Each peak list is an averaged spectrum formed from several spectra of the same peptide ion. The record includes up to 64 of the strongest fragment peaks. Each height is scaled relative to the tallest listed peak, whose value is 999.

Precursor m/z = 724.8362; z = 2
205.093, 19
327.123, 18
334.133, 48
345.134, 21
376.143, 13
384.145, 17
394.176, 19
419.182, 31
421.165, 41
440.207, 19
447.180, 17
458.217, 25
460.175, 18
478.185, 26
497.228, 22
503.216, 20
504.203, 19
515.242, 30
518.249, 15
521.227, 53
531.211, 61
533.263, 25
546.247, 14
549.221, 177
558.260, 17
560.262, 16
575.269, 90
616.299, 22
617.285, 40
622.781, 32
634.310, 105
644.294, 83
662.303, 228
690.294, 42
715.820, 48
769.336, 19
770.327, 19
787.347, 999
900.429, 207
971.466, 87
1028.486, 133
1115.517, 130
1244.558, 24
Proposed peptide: GFESGALPDGVEDR (confidence 0.99)
Chemical formula: C61H93N17O24; Explained intensity: 89%; Protein match: DIMBOA UDP-glucosyltransferase BX8 (Bx8, Q8W2B7); Position in protein: 316-329; Species: Zea mays
Explained peaks: 205.093 [b2]; 334.133 [b3]; 345.134 [internal ESGA]; 394.176 [y7 2+]; 419.182 [y3]; 421.165 [b4]; 460.175 [b5-H2O]; 478.185 [b5]; 518.249 [y4]; 521.227 [a6]; 531.211 [b6-H2O]; 549.221 [b6]; 558.260 [y11 2+]; 575.269 [y5]; 622.781 [y12 2+]; 634.310 [a7]; 644.294 [b7-H2O]; 662.303 [b7]; 690.294 [y6]; 715.820 [p-H2O 2+]; 769.336 [y7-H2O]; 787.347 [y7]; 900.429 [y8]; 971.466 [y9]; 1028.486 [y10]; 1115.517 [y11]; 1244.558 [y12]

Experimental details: The sample under study is from Zea mays. These are CID spectra.